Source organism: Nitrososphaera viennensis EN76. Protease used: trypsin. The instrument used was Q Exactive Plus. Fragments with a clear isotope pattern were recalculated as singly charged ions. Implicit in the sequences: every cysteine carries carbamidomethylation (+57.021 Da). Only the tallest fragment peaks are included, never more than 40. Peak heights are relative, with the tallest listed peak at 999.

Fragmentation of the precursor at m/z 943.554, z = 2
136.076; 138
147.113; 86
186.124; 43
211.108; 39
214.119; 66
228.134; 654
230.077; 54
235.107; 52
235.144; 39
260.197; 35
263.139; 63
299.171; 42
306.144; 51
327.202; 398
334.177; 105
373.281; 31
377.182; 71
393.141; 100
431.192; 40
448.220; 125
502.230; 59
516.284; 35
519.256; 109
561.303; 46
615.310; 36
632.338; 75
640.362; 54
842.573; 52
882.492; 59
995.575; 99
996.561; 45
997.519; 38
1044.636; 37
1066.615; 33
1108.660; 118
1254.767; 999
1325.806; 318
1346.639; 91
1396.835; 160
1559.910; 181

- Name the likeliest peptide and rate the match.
    INVYAAPLSDKVIELLK: 99%

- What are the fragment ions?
  y11 1254.767
b2 228.134
b3 327.202
y12 1325.806
y14 1559.910
y13 1396.835
immonium Y 136.076
internal-NVYA 448.220
internal-VYA 334.177
y1 147.113
b6 632.338
internal-NVY 377.182
internal-NV 214.119
internal-VY 263.139
internal-PLSDKV 640.362
y7 842.573
internal-YA 235.107
internal-YAA 306.144
b5 561.303
internal-NV-28 186.124
internal-VY-28 235.144
b2-17 211.108
y9 1044.636
b6-17 615.310
y2 260.197
y3 373.281

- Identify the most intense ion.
  Ion y11 is the peak at m/z 1254.767: the last 11 residues (PLSDKVIELLK), charge 1+.

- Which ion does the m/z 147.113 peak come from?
  The annotation at m/z 147.113 is y1, which stands for the last residue (K), charge 1+.

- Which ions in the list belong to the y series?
  y1, y2, y3, y7, y9, y11, y12, y13 and y14.